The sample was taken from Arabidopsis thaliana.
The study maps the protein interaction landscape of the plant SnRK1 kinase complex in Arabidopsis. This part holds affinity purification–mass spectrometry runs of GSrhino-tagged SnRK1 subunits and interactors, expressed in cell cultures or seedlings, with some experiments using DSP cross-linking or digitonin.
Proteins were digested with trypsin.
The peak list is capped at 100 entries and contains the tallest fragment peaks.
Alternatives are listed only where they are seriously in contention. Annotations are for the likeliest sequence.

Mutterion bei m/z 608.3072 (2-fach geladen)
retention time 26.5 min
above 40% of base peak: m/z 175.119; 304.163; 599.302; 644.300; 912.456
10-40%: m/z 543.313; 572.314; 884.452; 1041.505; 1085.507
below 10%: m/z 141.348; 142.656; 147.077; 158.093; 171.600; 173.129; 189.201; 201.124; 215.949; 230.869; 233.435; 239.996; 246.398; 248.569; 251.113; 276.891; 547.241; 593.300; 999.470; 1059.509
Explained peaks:
175.12,y_1+
304.16,y_2+
644.30,y_6+
201.12,b_2+
572.31,b_5+
912.46,b_9+
1041.51,b_10+
158.09,y_1-NH3+
1085.51,y_10-NH3+
173.13,a_2+
599.30,p-H2O++
Sequence: LSSQRPGGEER, high, 99%
Molecular formula: C48H82N18O19
Theoretical neutral mass: 1214.6004 Da
Explained intensity: 77%
Bond coverage: 4 of 10
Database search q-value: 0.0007
Order taken from the database: L1-S2, S3-R5, P6-E9